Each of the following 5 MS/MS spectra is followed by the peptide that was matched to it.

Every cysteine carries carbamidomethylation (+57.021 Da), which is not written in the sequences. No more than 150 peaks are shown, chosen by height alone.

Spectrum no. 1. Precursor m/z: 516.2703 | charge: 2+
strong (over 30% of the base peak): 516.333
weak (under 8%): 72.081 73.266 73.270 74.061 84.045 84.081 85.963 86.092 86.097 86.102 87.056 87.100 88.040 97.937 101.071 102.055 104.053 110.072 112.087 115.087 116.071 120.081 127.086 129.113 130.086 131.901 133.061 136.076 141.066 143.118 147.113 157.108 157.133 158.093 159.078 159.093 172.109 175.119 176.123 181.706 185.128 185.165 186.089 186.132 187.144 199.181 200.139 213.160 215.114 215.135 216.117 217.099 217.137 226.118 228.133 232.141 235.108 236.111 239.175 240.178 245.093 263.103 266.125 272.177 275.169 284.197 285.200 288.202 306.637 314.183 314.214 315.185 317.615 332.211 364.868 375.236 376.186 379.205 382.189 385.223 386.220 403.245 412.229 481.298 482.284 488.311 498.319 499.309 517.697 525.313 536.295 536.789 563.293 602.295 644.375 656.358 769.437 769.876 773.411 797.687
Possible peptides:
#1 DFIMIHQK: confident, 99%
Mass error: -0.9 ppm
Intensity explained: 15%
Peak annotations: 84.045 -> imm. Q-NH3 | 84.081 -> imm. K-NH3 | 86.097 -> imm. L/I | 87.100 -> imm. L/I M+1 | 88.040 -> a1 | 101.071 -> imm. Q | 104.053 -> imm. M | 110.072 -> imm. H | 120.081 -> imm. F | 130.086 -> y1-NH3 | 147.113 -> y1 | 235.108 -> a2 | 236.111 -> a2 M+1 | 245.093 -> b2-H2O | 263.103 -> b2 | 275.169 -> y2 | 376.186 -> b3 | 379.205 -> internal-IHQ | 382.189 -> internal-MIH | 385.223 -> y6 2+ | 412.229 -> y3 | 525.313 -> y4 | 602.295 -> b5-H2O | 656.358 -> y5 | 769.437 -> y6

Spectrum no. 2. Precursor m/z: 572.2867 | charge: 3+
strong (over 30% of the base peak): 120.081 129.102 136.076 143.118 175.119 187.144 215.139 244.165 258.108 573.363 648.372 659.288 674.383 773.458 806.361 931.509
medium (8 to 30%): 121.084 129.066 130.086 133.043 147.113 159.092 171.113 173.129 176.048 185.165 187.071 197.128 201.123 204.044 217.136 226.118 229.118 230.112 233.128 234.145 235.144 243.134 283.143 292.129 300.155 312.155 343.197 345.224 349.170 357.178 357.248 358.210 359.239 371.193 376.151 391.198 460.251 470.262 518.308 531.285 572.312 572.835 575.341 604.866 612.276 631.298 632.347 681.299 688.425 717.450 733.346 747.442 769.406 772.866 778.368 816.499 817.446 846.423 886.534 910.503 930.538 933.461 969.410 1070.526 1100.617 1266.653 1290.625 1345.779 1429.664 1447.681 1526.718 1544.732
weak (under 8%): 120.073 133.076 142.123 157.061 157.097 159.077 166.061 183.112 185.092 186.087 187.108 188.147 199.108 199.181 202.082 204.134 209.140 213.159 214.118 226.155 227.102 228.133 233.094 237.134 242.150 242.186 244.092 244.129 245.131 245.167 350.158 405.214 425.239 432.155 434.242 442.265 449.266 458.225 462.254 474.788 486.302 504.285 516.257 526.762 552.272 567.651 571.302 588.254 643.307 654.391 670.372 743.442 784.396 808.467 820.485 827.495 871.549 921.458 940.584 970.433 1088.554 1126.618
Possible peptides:
#1 GLPYDVHSLSDGDLAR: confident, 99%
Mass error: +3.5 ppm
Intensity explained: 16%
Peak annotations: 136.076 -> imm. Y | 143.118 -> a2 | 171.113 -> b2 | 175.119 -> y1 | 359.239 -> y3 | 458.225 -> y9-H2O 2+ | 526.762 -> y10-H2O 2+ | 531.285 -> y5 | 733.346 -> y7 | 772.866 -> y14 2+ | 846.423 -> y8 | 933.461 -> y9 | 1070.526 -> y10 | 1429.664 -> y13-H2O | 1447.681 -> y13 | 1526.718 -> y14-H2O | 1544.732 -> y14

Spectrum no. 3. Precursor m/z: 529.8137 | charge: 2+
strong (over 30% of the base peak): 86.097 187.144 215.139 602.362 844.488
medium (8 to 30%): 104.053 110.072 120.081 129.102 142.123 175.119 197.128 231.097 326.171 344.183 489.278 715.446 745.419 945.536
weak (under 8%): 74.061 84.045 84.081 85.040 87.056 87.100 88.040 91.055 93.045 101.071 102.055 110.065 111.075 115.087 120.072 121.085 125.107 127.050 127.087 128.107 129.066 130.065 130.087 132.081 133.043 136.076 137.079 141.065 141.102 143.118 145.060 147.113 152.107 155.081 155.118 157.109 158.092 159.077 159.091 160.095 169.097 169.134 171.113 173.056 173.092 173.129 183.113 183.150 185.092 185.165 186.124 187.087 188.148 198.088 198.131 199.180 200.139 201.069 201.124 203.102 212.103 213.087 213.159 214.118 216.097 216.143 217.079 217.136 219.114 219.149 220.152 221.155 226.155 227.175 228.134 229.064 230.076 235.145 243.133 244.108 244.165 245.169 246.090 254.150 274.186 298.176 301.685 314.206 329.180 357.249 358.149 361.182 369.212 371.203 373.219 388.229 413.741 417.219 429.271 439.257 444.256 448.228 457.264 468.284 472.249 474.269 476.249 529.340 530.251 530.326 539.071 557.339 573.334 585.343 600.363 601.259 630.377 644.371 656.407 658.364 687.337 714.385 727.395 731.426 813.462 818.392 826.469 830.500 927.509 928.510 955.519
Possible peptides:
#1 TLVTAVLADR: confident, 99%
Mass error: -0.3 ppm
Intensity explained: 51%
Peak annotations: 74.061 -> a1 | 86.097 -> imm. L/I | 87.100 -> imm. L/I M+1 | 88.040 -> imm. D | 143.118 -> internal-AV-CO | 155.081 -> internal-TA-H2O | 157.109 -> y1-H2O | 158.092 -> y1-NH3 | 171.113 -> internal-AV | 173.092 -> internal-TA | 173.129 -> internal-VT-CO | 175.119 -> y1 | 183.113 -> internal-VT-H2O | 185.165 -> internal-LV-CO | 187.144 -> a2 | 188.148 -> a2 M+1 | 197.128 -> b2-H2O | 198.131 -> b2-H2O M+1 | 201.124 -> internal-VT | 213.159 -> internal-LV | 215.139 -> b2 | 216.143 -> b2 M+1 | 314.206 -> b3 | 361.182 -> y3 | 413.741 -> y8-H2O 2+ | 468.284 -> b5-H2O | 474.269 -> y4 | 573.334 -> y5 | 644.371 -> y6 | 745.419 -> y7 | 844.488 -> y8

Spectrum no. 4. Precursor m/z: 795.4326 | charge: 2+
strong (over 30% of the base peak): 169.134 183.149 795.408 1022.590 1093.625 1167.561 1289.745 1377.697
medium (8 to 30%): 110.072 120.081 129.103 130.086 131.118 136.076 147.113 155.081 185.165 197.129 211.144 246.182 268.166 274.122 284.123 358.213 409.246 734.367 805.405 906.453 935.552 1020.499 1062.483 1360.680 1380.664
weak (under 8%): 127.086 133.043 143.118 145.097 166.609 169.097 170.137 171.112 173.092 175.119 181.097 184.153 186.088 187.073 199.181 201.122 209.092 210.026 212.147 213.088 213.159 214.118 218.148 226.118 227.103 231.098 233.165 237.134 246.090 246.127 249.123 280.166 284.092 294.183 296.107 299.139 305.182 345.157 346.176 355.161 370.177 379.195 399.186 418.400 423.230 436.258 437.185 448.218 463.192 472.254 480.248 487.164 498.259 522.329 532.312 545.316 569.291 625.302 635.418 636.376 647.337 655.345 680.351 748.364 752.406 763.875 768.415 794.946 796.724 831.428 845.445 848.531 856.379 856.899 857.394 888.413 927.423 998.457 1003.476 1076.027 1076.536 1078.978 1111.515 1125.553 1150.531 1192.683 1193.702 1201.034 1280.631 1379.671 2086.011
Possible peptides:
#1 IVPIFNTASDNLSAK: confident, 99%
Mass error: +2.9 ppm
Intensity explained: 26%
Peak annotations: 120.081 -> imm. F | 129.103 -> y1-H2O | 130.086 -> y1-NH3 | 147.113 -> y1 | 185.165 -> a2 | 201.122 -> y2-NH3 | 213.159 -> b2 | 218.148 -> y2 | 305.182 -> y3 | 358.213 -> internal-PIF | 472.254 -> internal-PIFN | 532.312 -> y5 | 647.337 -> y6 | 680.351 -> y13-H2O 2+ | 734.367 -> y7 | 805.405 -> y8 | 906.453 -> y9 | 1003.476 -> y10-NH3 | 1020.499 -> y10 | 1150.531 -> y11-NH3 | 1167.561 -> y11 | 1360.680 -> y13-NH3 | 1377.697 -> y13

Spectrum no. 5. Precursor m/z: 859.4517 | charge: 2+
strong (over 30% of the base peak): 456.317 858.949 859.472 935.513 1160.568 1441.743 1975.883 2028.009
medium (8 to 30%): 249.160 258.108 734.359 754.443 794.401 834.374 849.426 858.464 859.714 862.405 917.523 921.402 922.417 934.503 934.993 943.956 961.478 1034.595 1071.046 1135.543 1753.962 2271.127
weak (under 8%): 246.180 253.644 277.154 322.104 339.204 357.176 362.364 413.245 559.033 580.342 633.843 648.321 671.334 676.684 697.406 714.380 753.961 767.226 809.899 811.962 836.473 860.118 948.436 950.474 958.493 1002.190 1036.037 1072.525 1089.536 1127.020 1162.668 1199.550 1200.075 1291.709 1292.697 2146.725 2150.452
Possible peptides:
#1 YLPALAQVQAELMDR: probable, 90%
Mass error: +1.1 ppm
Intensity explained: 19%
Peak annotations: 249.160 -> a2 | 277.154 -> b2 | 580.342 -> internal-PALAQV | 862.405 -> y7 | 961.478 -> y8 | 1089.536 -> y9 | 1160.568 -> y10 | 1441.743 -> y13

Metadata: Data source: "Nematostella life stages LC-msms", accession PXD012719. Sample from Nematostella vectensis. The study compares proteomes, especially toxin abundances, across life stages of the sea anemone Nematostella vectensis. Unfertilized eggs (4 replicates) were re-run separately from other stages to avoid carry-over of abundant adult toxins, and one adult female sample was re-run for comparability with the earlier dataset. The peptides result from digestion with trypsin. Data were collected on Q Exactive. Note that fragments of known charge are reported as if singly charged.